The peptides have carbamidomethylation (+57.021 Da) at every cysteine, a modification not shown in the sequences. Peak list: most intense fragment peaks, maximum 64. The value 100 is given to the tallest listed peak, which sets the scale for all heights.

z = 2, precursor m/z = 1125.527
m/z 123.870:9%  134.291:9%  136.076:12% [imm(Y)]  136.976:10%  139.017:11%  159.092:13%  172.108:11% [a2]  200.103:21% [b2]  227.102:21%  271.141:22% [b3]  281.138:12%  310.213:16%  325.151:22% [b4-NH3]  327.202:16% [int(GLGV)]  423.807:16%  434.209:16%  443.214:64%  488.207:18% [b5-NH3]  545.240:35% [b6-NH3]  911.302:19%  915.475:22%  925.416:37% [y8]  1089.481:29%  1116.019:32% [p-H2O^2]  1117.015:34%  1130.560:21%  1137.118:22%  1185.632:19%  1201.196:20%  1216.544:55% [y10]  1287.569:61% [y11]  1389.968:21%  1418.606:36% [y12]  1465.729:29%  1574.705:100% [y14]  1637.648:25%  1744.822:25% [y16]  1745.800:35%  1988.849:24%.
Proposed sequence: QAAAYGLGVMAQYGGDNYRPF via the M+1 peak
Match confidence: high
Molecular formula: C101H145N27O30S
Bonds covered: 8 of 20
Protein match: Importin-5 (IPO5, O00410)
Protein's organism: Homo sapiens
Precursor neutral mass: 2249.039 Da (M+1 peak)

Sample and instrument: Sample from Homo sapiens. MS/MS fragmentation: HCD.